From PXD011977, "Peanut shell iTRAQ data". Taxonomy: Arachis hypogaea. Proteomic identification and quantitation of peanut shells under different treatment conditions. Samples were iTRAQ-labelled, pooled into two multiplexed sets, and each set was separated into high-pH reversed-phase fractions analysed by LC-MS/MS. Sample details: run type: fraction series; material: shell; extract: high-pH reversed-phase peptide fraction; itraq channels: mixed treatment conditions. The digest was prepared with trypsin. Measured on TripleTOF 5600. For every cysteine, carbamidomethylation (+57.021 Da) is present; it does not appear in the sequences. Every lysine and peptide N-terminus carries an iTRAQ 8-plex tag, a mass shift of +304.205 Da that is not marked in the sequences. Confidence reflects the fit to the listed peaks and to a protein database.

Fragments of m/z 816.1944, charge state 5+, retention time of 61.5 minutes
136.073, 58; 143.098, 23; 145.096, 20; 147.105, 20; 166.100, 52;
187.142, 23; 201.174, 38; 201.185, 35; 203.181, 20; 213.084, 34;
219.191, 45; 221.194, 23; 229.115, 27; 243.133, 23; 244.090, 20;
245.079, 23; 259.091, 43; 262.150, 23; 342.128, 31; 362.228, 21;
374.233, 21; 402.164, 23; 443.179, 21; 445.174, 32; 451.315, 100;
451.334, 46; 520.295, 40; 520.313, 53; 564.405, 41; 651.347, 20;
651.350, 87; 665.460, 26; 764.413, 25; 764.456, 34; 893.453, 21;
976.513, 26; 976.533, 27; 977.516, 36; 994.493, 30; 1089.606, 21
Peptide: SQMIETIVELDDQAMENYLEGVEPDEETIK - low, 60%
Fragment ions: 451.315 y1, 564.405 y2, 665.460 y3, 520.295 b2, 651.347 b3, 764.413 b4, 893.453 b5, 994.493 b6, 976.513 b6-H2O, 1089.606 b7-H2O, 342.128 int(EPD), 136.073 Imm-Y